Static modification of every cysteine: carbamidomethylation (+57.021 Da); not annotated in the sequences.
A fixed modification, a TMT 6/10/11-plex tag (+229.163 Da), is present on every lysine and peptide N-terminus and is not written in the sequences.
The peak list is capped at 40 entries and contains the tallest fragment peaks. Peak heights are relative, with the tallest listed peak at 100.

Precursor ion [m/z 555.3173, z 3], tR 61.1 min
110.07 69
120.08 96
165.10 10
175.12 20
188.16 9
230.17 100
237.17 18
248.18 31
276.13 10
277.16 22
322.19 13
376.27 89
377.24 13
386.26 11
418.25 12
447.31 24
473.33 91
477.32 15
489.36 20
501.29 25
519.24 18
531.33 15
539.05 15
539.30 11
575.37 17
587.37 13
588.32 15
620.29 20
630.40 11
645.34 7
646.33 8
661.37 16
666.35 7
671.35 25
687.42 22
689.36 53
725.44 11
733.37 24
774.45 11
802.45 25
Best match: GVDSTIFQNPK [0.99]
Precursor error: -2.8 ppm | Explained intensity: 57% | From protein: Activating signal cointegrator 1 complex subunit 1 (Ascc1, Q9D8Z1) | Measured neutral mass: 1662.930 Da
Marked peaks:
120.08,imm. F
230.17,cleaved tag
237.17,y2(2+)
276.13,int FQ
376.27,y1
386.26,b2
473.33,y2
501.29,b3
587.37,y3
588.32,b4
661.37,a5
671.35,b5-18
689.36,b5
774.45,a6
802.45,b6

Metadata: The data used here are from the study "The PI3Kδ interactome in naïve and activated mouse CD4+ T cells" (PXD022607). Biological source: Mus musculus. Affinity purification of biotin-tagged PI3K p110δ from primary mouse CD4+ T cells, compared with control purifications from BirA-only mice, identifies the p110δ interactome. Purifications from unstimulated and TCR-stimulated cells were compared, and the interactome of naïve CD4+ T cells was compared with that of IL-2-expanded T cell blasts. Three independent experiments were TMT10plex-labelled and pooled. Sample details: material: CD4+ T cell blasts; extract: streptavidin affinity purification; mixed: p110δ-AviTag vs control pull-down, unstimulated vs TCR-stimulated. Enzyme used for proteolysis: trypsin. For these measurements the instrument was Q Exactive Plus and fragmentation was done by HCD.